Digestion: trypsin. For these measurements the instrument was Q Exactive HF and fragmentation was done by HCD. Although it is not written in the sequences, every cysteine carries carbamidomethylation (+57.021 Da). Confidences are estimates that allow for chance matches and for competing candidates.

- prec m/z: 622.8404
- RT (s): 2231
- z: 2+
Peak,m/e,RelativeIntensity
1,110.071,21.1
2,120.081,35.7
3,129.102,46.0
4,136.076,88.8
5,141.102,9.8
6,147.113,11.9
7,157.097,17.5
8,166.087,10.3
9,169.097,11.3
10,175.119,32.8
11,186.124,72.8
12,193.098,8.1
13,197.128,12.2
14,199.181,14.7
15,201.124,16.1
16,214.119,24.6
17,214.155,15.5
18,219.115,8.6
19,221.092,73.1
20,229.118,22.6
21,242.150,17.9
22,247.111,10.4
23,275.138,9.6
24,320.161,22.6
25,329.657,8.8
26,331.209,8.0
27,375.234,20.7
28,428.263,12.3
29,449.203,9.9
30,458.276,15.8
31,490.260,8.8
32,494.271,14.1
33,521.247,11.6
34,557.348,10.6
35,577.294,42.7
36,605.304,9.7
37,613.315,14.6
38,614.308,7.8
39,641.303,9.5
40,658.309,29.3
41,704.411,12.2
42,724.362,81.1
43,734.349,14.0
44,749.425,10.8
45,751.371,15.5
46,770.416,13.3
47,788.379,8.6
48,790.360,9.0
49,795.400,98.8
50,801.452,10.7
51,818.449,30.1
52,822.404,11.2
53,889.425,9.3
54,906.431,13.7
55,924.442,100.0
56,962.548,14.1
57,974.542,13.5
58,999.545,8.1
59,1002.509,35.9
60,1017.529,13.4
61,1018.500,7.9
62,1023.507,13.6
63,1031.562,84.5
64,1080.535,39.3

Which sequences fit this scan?
1. NVGGVNFVSPVR - confident

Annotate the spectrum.
175.119 is y1+ | 458.276 is y4+ | 557.348 is y5+ | 704.411 is y6+ | 818.449 is y7+ | 974.542 is y9+ | 1031.562 is y10+ | 214.119 is b2+ | 186.124 is a2+ | 120.081 is imm F
Probable second peptide in the scan: YGVEAFSDSLR/2 at m/z 622.30, with 221.092 is b2+ | 320.161 is b3+ | 375.234 is y3+ | 449.203 is b4+ | 490.260 is y4+ | 577.294 is y5+ | 724.362 is y6+ | 795.400 is y7+ | 924.442 is y8+ | 1023.507 is y9+ | 1080.535 is y10+